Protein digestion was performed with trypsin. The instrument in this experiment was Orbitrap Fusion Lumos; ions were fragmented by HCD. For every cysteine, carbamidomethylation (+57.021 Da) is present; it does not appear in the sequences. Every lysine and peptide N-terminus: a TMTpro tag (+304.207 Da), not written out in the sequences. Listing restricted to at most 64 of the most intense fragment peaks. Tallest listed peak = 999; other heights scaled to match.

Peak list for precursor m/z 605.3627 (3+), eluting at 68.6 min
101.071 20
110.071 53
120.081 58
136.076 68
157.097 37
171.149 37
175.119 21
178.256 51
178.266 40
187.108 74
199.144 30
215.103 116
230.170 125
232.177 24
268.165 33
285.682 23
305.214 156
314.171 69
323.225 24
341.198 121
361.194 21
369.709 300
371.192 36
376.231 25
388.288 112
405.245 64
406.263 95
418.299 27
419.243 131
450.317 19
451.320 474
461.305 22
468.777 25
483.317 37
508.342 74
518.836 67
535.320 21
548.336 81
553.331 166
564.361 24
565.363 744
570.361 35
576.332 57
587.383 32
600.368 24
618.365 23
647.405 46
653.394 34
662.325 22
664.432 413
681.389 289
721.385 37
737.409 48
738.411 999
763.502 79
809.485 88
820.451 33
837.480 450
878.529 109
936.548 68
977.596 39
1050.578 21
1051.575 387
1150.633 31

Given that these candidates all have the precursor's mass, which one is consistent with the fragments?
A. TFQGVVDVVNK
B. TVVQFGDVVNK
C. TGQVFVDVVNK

TFQGVVDVVNK, option A.

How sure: 0.99
Ions assigned: 101.07 is immonium Q | 120.08 is immonium F | 157.10 is internal-GV | 171.15 is internal-VV-CO | 187.11 is internal-VD-CO | 199.14 is internal-VV | 215.10 is internal-VD | 305.21 is whole tag | 314.17 is internal-VVD | 371.19 is internal-GVVD | 406.26 is b1 | 451.32 is y1 | 535.32 is b2-H2O | 548.34 is y2-NH3 | 553.33 is b2 | 565.36 is y2 | 647.41 is y3-NH3 | 653.39 is a3 | 664.43 is y3 | 681.39 is b3 | 721.39 is b4-NH3 | 738.41 is b4 | 763.50 is y4 | 809.49 is a5 | 820.45 is b5-NH3 | 837.48 is b5 | 878.53 is y5 | 936.55 is b6 | 977.60 is y6 | 1051.58 is b7